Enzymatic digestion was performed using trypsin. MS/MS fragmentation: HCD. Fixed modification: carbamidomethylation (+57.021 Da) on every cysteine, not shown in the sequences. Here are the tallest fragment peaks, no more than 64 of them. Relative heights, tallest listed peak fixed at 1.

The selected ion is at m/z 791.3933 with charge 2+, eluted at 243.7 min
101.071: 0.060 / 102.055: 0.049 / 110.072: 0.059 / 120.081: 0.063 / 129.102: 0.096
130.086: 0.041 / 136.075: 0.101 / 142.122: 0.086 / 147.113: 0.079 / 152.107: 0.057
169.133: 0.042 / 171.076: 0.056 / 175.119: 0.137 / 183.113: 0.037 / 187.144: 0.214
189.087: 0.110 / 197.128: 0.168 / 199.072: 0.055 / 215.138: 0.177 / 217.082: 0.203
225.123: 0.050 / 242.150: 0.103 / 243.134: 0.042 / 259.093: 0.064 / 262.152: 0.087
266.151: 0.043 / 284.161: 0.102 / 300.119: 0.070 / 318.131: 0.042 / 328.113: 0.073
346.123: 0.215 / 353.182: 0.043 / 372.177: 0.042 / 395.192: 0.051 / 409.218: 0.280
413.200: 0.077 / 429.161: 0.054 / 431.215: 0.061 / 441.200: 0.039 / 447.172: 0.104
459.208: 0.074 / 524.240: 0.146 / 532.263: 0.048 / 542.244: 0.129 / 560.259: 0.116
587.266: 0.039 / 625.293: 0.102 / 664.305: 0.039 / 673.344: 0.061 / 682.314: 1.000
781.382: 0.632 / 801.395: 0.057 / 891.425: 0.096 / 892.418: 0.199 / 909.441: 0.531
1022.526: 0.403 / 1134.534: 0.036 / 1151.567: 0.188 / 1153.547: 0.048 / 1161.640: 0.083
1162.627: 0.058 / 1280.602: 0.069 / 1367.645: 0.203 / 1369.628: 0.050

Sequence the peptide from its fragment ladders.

At charge 2+, a precursor m/z of 791.3933 gives a neutral mass of 1580.772 Da.

For the y series, read from the C-terminus and start from water plus a proton (19.018):
y1 175.119: +156.101 = R
y2 262.152: +87.033 = S
y3 409.218: +147.066 = F
y4 524.240: +115.022 = D
y5 625.293: +101.053 = T
y6 682.314: +57.021 = G
y7 781.382: +99.068 = V
y8 909.441: +128.059 = Q
y9 1022.526: +113.085 = L/I
y10 1151.567: +129.041 = E
y11 1280.602: +129.035 = E
y12 1367.645: +87.043 = S
Gap between the last y ion and the whole peptide (MH+): 214.13 = a gap (could be L/I + T, in either order)

Beginning at a proton (1.007), read the b ions from the N-terminus:
b2 215.138: +214.131 = a gap (could be L/I + T, in either order)
b4 431.215: +216.077 = a gap (could be D + T, or E + S, in either order)
b5 560.259: +129.044 = E
b6 673.344: +113.085 = L/I
b7 801.395: +128.051 = Q

The steps fix <214.131>SEELQVGTDFSR, where a mass stands for residues that they leave open. L = Leu or Ile.

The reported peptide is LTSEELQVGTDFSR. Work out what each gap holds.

214.131 = LT (calculated 214.132)
The whole peptide comes to 1580.768 Da, against 1580.772 measured.

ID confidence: 99%
Interpreted peaks:
- 175.119: y1+
- 262.152: y2+
- 409.218: y3+
- 524.240: y4+
- 625.293: y5+
- 682.314: y6+
- 781.382: y7+
- 909.441: y8+
- 1022.526: y9+
- 1151.567: y10+
- 1280.602: y11+
- 1367.645: y12+
- 215.138: b2+
- 431.215: b4+
- 560.259: b5+
- 673.344: b6+
- 801.395: b7+
- 664.305: y6-H2O+
- 891.425: y8-H2O+
- 892.418: y8-NH3+
- 1134.534: y10-NH3+
- 197.128: b2-H2O+
- 284.161: b3-H2O+
- 413.200: b4-H2O+
- 542.244: b5-H2O+
- 187.144: a2+
- 532.263: a5+
- 171.076: int. TS-H2O
- 189.087: int. TS
- 199.072: int. SE-H2O
- 217.082: int. SE
- 225.123: int. EL-H2O
- 242.150: int. LQ
- 243.134: int. EL
- 259.093: int. EE
- 300.119: int. TSE-H2O
- 318.131: int. TSE
- 328.113: int. SEE-H2O
- 346.123: int. SEE
- 372.177: int. EEL
- 447.172: int. TSEE
- 459.208: int. SEEL
- 101.071: imm Q
- 102.055: imm E
- 120.081: imm F